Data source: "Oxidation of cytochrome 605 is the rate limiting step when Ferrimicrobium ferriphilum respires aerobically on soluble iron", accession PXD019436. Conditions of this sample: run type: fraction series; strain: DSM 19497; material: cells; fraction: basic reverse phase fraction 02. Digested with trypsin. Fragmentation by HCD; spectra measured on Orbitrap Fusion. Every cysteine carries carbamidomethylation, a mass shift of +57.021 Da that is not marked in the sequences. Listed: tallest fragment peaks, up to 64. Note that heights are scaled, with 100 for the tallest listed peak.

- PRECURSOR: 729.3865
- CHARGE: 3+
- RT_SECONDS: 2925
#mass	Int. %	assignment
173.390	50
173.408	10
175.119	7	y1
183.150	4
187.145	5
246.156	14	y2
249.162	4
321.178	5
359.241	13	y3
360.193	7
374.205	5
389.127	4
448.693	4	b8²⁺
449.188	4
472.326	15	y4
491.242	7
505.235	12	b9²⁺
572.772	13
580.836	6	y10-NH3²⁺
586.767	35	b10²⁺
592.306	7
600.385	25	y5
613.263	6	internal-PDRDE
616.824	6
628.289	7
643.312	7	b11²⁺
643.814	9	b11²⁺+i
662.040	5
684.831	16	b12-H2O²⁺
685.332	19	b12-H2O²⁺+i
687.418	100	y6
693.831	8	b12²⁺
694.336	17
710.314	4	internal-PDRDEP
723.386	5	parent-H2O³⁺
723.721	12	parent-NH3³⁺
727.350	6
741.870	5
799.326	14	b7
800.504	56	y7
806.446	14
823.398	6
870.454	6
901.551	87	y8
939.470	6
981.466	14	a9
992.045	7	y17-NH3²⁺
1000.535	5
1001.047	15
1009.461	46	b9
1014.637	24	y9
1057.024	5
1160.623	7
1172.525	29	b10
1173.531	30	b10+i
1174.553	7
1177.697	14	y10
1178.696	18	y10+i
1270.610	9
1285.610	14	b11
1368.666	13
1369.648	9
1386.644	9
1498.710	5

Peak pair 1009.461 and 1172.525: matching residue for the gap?
Gap: 163.064 | Match: tyrosine (Y) | Residue mass: 163.063

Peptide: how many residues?
The peptide has 19 residues.

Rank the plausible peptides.
GEPDRDEPIYLTISQLIAR
Certainty: 0.99

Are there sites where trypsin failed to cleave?
1 missed, following R5.